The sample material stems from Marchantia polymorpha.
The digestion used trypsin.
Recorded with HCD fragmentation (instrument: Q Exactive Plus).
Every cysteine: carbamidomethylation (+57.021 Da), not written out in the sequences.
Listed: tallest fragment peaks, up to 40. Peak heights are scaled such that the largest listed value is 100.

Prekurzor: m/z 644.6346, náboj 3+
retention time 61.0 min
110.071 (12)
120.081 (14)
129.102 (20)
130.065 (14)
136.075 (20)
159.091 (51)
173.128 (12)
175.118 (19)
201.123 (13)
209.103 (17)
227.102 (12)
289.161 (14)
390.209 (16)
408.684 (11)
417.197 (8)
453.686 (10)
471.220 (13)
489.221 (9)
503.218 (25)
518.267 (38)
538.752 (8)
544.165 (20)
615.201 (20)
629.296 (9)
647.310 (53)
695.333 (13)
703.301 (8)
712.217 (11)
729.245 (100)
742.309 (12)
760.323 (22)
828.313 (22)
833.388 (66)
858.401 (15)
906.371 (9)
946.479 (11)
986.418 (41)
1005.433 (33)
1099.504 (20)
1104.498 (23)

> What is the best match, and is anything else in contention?
1) AHYETTGPEIWEQTGGR (0.99)

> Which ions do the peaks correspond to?
175.12 y1 +R
289.16 y3 +GG
390.21 y4 +T
518.27 y5 +Q
647.31 y6 +E
833.39 y7 +W
417.20 y7^2+
946.48 y8 +I
209.10 b2 +AH
703.30 b6
760.32 b7 +G
986.42 b9 +PE
1099.50 b10 +I
629.30 y6-H2O
408.68 y7-NH3^2+
742.31 b7-H2O
227.10 internal-PE
110.07 Imm-H
136.08 Imm-Y
159.09 Imm-W

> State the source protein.
Cysteine synthase 1 (AXG93_531s1150, A0A176VQG0), residues 258 to 274; the same sequence is also encoded elsewhere (other genes: 1).

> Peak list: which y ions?
y1, y3, y4, y5, y6, y7 and y8.

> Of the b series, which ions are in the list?
b2, b6, b7, b9 and b10.

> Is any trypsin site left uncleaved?
No missed cleavages.